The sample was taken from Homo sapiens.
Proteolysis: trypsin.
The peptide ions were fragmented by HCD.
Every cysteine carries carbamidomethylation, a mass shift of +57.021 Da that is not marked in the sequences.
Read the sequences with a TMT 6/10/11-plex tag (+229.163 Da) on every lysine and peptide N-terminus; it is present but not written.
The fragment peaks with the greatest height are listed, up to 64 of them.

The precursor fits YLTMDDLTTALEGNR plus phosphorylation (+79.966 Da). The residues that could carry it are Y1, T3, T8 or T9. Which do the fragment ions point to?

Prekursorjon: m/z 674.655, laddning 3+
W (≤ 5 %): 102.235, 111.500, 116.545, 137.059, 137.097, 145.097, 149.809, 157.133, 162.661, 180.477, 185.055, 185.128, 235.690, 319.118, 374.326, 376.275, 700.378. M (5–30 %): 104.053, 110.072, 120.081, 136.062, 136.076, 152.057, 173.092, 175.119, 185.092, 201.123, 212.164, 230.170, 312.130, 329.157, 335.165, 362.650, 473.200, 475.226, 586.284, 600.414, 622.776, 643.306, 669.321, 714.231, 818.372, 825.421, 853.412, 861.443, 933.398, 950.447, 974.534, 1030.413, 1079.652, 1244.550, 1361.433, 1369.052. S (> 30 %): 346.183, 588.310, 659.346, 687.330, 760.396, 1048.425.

The fragment evidence, b1 at 473.200 and b2 at 586.284, agrees with Y1 but not with T3. Ion(s) b3 at 687.330, y8 at 861.443 and b6 at 1048.425: match for Y1, no match for T8. Fits Y1, not T9: b3 at 687.330, y7 at 760.396 and b6 at 1048.425. Y[Phospho]LTMDDLTTALEGNR, with Y1 as the site.

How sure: near certain
Peak annotations:
104.053 M immonium
136.076 Y immonium
145.097 int(TA-CO)
157.133 int(AL-CO)
173.092 int(TA)
175.119 y1
185.128 int(AL)
230.170 cleaved tag
329.157 y3-NH3
346.183 y3
473.200 b1
475.226 y4
586.284 b2
588.310 y5
659.346 y6
669.321 b3-H2O
687.330 b3
760.396 y7
818.372 b4
861.443 y8
933.398 b5
974.534 y9
1030.413 b6-H2O
1048.425 b6
1244.550 b8-H2O